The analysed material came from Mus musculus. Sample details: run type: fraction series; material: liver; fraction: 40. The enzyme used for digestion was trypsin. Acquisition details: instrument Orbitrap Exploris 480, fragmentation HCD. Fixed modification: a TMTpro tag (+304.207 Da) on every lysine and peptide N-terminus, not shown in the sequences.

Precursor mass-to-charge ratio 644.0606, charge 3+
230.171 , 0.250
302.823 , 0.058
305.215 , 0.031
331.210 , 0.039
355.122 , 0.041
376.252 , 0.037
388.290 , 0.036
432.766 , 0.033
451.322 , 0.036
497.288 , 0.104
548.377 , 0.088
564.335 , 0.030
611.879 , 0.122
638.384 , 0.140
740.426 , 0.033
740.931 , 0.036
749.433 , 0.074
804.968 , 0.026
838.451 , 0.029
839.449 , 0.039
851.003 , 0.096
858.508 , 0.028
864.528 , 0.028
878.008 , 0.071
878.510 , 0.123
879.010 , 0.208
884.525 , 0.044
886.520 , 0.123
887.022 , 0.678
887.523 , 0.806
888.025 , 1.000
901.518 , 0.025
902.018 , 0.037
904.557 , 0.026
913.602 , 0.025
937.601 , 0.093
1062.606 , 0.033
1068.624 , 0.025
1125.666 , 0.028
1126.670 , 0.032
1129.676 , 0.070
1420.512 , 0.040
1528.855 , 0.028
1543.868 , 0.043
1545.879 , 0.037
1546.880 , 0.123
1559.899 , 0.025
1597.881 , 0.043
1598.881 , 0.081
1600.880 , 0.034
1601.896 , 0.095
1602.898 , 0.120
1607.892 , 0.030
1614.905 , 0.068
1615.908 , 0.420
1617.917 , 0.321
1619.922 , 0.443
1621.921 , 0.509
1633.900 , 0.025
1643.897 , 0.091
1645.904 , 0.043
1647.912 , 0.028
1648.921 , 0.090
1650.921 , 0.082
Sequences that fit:
  AKEERQEK | 0.90
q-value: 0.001; From protein: Calpastatin (Cast, P51125); Protein's organism: Mus musculus
Explained peaks: parent-17^3 638.384; b5^2 611.879; y5^2 497.288; b3 937.601; b1 376.252; y1 451.322; b7^2 M+1 740.931; b7^2 740.426; y4^2 432.766; cleaved tag 305.215; y4 864.528